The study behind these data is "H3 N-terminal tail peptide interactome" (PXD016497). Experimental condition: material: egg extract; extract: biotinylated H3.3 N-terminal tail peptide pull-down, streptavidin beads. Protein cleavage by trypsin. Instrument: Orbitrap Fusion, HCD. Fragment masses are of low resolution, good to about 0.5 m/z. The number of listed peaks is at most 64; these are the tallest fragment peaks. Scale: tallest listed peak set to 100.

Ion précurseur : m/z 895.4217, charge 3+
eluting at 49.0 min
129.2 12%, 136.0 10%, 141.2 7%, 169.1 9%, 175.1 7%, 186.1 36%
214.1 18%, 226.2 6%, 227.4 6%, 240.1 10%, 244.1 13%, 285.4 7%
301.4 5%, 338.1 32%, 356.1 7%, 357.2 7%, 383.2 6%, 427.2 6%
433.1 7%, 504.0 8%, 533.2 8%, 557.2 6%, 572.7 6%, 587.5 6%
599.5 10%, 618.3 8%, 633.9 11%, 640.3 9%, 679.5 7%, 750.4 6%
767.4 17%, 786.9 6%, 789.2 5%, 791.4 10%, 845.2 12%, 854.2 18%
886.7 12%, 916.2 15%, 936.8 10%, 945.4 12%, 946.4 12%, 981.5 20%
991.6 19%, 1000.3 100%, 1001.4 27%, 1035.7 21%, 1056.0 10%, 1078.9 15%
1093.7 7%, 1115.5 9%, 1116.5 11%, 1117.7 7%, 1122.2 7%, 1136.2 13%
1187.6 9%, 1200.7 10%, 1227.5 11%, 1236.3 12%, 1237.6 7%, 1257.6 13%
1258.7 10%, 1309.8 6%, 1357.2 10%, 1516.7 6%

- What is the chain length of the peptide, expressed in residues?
  25 residues.

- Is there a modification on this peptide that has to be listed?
  No, none to report.

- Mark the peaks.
  y1 175.1; y2 338.1; y3++ 227.4; y7 767.4; y9 981.5; y16++ 916.2; y18++ 1000.3; y19++ 1035.7; y20++ 1078.9; y21++ 1136.2; y22++ 1200.7; y23++ 1236.3; b2 214.1; b9 854.2; b22++ 1116.5; y7-NH3 750.4; a2 186.1; y23-NH3++ or y23-H2O++ 1227.5; Y immonium 136.0

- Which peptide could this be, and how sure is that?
  NVAENSAPALSDYNEKVDGSVADYR - very strong

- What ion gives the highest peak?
  m/z 1000.3 = y18++; the last 18 residues (PALSDYNEKVDGSVADYR), charge 2+.